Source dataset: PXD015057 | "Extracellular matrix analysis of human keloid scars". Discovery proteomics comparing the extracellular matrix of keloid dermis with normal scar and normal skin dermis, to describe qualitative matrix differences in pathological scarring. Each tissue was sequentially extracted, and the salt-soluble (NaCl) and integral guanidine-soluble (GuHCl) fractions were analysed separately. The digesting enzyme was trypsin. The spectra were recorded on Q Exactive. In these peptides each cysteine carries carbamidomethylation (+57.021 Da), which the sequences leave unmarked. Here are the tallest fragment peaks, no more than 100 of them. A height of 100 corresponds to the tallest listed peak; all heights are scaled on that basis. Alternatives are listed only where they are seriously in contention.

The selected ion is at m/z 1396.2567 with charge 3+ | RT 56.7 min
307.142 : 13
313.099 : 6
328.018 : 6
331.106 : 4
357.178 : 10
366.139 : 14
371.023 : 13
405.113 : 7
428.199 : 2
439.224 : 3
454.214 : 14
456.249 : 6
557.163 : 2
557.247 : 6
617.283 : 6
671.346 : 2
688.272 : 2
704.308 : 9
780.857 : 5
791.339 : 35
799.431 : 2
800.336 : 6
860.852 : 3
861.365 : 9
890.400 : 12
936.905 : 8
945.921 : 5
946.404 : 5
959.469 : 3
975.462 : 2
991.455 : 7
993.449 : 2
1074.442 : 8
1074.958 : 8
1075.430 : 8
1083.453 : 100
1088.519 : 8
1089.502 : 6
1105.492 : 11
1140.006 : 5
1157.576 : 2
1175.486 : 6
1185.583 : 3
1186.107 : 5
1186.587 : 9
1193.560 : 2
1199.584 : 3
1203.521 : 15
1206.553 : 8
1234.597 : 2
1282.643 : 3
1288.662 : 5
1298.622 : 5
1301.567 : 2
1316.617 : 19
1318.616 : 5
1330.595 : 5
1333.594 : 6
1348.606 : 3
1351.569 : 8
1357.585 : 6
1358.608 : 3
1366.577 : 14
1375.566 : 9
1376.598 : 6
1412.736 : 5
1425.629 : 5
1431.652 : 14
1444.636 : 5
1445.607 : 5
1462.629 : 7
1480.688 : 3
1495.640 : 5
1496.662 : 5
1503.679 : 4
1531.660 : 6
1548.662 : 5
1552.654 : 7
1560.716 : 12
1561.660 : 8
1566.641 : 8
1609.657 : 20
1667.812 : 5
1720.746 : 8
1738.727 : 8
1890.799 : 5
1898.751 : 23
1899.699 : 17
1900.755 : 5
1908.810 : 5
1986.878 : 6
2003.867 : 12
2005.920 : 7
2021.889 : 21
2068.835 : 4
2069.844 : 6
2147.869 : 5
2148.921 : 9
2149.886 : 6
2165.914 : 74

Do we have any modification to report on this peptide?
No.

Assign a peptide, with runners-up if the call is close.
LNEVSQKCEDIDECSTIPGICEGGECTNTVSSYFCK
Match confidence: very high

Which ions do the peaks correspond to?
307.142 [y2]; 357.178 [b3]; 405.113 [int CED]; 428.199 [int PGIC]; 439.224 [b4-NH3]; 454.214 [y3]; 456.249 [b4]; 617.283 [y4]; 671.346 [b6]; 704.308 [y5]; 780.857 [b13^2+]; 791.339 [y6]; 799.431 [b7]; 860.852 [b14^2+]; 890.400 [y7]; 946.404 [b16-NH3^2+]; 959.469 [b8]; 991.455 [y8]; 1074.442 [y19-H2O^2+]; 1074.958 [y19-NH3^2+]; 1083.453 [y19^2+]; 1088.519 [b9]; 1105.492 [y9]; 1140.006 [y20^2+]; 1203.521 [b10]; 1206.553 [y10]; 1298.622 [b11-H2O]; 1316.617 [b11]; 1366.577 [y11]; 1431.652 [b12]; 1495.640 [y12]; 1552.654 [y13]; 1609.657 [y14]; 1720.746 [b14]; 1738.727 [y15]; 1890.799 [b16-H2O]; 1898.751 [y16]; 1908.810 [b16]; 2003.867 [b17-H2O]; 2021.889 [b17]; 2068.835 [y18]; 2069.844 [y18 isotope]; 2147.869 [y19-H2O]; 2165.914 [y19]

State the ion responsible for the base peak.
The ion at m/z 1083.453 is y19^2+, corresponding to the last 19 residues (PGICEGGECTNTVSSYFCK), charge 2+.

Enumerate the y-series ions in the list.
y2, y3, y4, y5, y6, y7, y8, y9, y10, y11, y12, y13, y14, y15, y16, y18, y19 and y20.

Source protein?
Fibrillin-1 (FBN1, P35555), residues 279 to 314.

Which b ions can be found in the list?
b3, b4, b6, b7, b8, b9, b10, b11, b12, b13, b14, b16 and b17.